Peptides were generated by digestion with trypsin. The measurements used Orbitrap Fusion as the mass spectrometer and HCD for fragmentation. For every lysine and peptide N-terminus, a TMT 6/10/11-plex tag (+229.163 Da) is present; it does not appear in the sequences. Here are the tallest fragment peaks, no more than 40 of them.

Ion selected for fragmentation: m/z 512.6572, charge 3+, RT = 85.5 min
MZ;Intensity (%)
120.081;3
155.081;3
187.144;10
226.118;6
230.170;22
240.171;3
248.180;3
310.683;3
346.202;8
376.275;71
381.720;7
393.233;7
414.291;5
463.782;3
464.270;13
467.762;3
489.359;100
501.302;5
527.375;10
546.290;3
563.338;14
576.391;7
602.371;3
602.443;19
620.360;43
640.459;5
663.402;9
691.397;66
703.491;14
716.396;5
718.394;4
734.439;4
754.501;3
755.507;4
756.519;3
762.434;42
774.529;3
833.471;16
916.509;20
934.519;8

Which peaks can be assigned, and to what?
- y1 +K, 376.28
- y2 +L, 489.36
- y3 +I, 602.44
- y4 +T, 703.49
- y5 +A, 774.53
- b1 +Y, 393.23
- b2 +A, 464.27
- b3 +V, 563.34
- b4 +G, 620.36
- b5 +A, 691.40
- b6 +A, 762.43
- b7 +A, 833.47
- b8 +T, 934.52
- y5-H2O, 756.52
- b8-H2O, 916.51
- a5, 663.40
- a6, 734.44
- tag ion, 230.17

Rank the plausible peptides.
YAVGAAATILK
Posterior probability: 99%
Could also be: none close